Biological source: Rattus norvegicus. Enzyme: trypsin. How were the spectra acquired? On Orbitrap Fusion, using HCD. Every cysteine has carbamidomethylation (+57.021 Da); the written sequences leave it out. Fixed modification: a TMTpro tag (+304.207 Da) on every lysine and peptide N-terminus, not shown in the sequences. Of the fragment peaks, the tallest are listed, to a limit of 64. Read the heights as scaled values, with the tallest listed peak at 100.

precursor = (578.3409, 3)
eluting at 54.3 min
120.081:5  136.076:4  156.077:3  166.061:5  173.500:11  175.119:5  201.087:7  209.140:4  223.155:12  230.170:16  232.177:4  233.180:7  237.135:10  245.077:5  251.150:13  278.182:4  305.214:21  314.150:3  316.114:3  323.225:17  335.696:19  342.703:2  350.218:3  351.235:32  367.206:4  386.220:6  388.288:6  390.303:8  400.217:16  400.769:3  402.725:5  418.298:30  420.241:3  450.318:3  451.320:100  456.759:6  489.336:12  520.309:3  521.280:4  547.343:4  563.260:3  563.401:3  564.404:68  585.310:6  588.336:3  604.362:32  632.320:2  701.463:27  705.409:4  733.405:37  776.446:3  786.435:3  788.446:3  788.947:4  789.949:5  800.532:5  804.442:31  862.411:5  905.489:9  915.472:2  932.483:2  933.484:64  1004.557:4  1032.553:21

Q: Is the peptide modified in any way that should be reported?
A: No modifications to list.

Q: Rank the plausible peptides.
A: LHDELEQIK
Conf.: very strong

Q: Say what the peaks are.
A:
y1: 451.32
y2: 564.40
b1: 418.30
tag ion: 305.21
b3^2: 335.70
b4^2: 400.22
a1: 390.30
b5^2: 456.76
b7^2: 585.31
b2^2: 278.18
b6^2: 521.28

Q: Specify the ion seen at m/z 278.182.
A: m/z 278.182 is b2^2: the first 2 residues (LH), charge 2+.